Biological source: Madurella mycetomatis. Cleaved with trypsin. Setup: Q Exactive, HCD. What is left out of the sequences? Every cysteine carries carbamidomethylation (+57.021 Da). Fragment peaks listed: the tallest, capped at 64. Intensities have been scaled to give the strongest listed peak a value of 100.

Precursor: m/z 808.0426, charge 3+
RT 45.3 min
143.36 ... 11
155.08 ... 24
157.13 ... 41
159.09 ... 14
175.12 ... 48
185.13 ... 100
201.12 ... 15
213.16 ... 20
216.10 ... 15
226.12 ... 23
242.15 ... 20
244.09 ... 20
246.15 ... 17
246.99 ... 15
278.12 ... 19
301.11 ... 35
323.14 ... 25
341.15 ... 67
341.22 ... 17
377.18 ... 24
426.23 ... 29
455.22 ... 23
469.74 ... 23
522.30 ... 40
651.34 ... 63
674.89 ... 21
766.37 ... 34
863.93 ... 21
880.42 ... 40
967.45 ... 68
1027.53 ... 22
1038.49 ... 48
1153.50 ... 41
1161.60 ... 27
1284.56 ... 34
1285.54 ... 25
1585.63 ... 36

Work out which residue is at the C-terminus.
R = arginine.

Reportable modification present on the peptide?
No, none.

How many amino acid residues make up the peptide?
Length: 23 residues.

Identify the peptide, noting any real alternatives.
LAAPGADLKADDMDASNDEYLAR
ID confidence: 99%

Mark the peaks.
m/z 155.08: internal PG
m/z 157.13: a2
m/z 175.12: y1
m/z 185.13: b2
m/z 226.12: internal APG
m/z 244.09: internal GAD
m/z 246.15: y2
m/z 341.15: internal PGAD
m/z 522.30: y4
m/z 651.34: y5
m/z 766.37: y6
m/z 880.42: y7
m/z 967.45: y8
m/z 1038.49: y9
m/z 1153.50: y10
m/z 1284.56: y11
m/z 1585.63: y14